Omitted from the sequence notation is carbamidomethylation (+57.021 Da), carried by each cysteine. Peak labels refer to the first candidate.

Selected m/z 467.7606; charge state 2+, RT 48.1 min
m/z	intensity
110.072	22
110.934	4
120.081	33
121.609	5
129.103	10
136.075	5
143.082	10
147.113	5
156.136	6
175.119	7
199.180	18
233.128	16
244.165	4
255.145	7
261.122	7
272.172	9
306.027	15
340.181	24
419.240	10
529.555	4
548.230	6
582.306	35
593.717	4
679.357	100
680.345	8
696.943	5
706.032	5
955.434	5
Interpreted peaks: 679.357 is y5 | 582.306 is y4 | 120.081 is immonium F | 340.181 is y5²⁺ | 233.128 is internal PY-CO | 143.082 is b2 | 419.240 is y3 | 272.172 is y2 | 261.122 is internal PY | 175.119 is y1 | 255.145 is y2-NH3 | 136.075 is immonium Y
Candidate: AALPYFPR (0.99)
Modified residues: none
Explained intensity: 67%
Protein match: Olfactomedin-like protein 3 (OLFML3, Q9NRN5)
Location: 360-367
Taxon: Homo sapiens
Stretches of unproven order: none

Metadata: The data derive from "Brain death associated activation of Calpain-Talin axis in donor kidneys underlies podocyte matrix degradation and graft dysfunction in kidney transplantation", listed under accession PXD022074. The material is from Homo sapiens. Recorded for this sample: run type: fraction series; material: kidney cortex biopsy, pooled; fraction: gel slice 13. Digestion was done with trypsin. The measurements were made on Q Exactive HF.